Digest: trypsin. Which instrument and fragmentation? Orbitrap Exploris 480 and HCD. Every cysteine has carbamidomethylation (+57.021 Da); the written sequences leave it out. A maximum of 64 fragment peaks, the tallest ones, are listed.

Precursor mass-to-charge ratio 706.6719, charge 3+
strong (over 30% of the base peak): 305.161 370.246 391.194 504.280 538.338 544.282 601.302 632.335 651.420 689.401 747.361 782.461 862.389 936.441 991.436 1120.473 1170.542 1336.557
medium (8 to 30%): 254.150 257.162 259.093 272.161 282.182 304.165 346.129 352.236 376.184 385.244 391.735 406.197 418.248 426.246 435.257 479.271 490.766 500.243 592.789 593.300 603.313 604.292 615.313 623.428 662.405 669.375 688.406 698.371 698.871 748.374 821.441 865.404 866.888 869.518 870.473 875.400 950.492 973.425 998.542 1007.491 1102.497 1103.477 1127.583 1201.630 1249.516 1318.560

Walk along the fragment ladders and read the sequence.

The neutral mass of the precursor (m/z 706.6719, 3+) is 2116.994 Da.

The y series is read from the C-terminus and starts from water plus a proton (19.018):
y2 304.165: +285.147 = possibly E + R, or V + W
y3 391.194: +87.029 = S
y4 504.280: +113.086 = L/I
y5 632.335: +128.055 = Q
y6 747.361: +115.026 = D
y7 862.389: +115.028 = D
y8 991.436: +129.047 = E
y9 1120.473: +129.037 = E
y10 1249.516: +129.043 = E
y11 1336.557: +87.041 = S
Gap between the last y ion and the whole peptide (MH+): 781.44 = a gap, not read here

b ions in order from the N-terminus, measured from a proton (1.007):
b(n) 257.162: +256.155 = possibly K + Q
b(n) 370.246: +113.084 = L/I
b(n) 538.338: +168.092 = possibly A + P
b(n) 651.420: +113.082 = L/I
b(n) 782.461: +131.041 = M
b(n) 998.542: +216.081 = possibly D + T, or E + S
b(n) 1127.583: +129.041 = E

What the steps support is {256.155}L{168.092}LMSEEEDDQLS{285.147}; they leave the rest open. Mass does not tell L from I, so L stands for either.

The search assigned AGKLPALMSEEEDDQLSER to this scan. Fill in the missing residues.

AGK accounts for the 256.155 gap (calc. 256.154).
PA accounts for the 168.092 gap (calc. 168.090).
ER accounts for the 285.147 gap (calc. 285.144).
The whole peptide comes to 2116.995 Da, against 2116.994 measured.

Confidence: firm, 99%
Matched peaks:
y2: 304.165
y3: 391.194
y4: 504.280
y5: 632.335
y6: 747.361
y7: 862.389
y8: 991.436
y9: 1120.473
y10: 1249.516
y11: 1336.557
b3: 257.162
b4: 370.246
b6: 538.338
b7: 651.420
b8: 782.461
b8++: 391.735
b9++: 435.257
b10: 998.542
b11: 1127.583
y5-NH3: 615.313
y8-H2O: 973.425
y11-H2O: 1318.560
b4-H2O: 352.236
b9-H2O++: 426.246
b10-H2O++: 490.766
a7: 623.428
int EE: 259.093
int LPA: 282.182
Another precursor seems to contribute: LEYAADFVQGDGK, charge 2, m/z 706.84; its peaks: y4 376.184, b3 406.197, y6 603.313, y8 865.404, y9 936.441, y11 1170.542